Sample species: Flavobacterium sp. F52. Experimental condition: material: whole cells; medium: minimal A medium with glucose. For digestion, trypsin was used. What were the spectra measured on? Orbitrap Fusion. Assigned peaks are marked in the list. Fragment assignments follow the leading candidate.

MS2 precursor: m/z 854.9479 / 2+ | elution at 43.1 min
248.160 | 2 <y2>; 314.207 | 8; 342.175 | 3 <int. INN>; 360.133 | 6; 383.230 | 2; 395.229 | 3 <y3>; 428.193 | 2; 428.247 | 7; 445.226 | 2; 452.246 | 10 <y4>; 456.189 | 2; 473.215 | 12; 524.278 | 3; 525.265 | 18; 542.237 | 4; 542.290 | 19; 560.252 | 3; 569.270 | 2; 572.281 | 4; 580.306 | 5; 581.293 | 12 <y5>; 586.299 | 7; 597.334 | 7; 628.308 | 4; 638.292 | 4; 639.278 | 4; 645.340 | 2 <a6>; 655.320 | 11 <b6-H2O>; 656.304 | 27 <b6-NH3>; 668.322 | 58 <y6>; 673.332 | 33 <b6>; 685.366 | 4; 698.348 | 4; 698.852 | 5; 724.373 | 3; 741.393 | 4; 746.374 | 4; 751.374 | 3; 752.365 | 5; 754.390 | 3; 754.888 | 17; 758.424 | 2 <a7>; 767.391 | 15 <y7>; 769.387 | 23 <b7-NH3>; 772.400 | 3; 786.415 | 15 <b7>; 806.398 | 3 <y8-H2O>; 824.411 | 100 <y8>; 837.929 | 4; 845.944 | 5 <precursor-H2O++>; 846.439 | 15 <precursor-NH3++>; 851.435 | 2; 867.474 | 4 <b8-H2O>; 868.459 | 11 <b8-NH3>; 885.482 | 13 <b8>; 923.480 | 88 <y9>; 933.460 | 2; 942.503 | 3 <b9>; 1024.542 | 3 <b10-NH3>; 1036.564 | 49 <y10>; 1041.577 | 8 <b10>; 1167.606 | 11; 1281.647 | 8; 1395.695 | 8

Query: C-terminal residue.
Lysine (K).

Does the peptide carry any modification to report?
Yes. The peptide carries the following: oxidation on M6.

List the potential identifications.
ALINNM(ox)IVGVSEGFTK 0.99

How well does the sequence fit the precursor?
Against the calculated m/z of 854.9506, the error is -3.1 ppm.

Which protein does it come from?
Large ribosomal subunit protein uL6 (rplF, A0AAC9D4C9, Flavobacterium anhuiense), residues 69 to 84.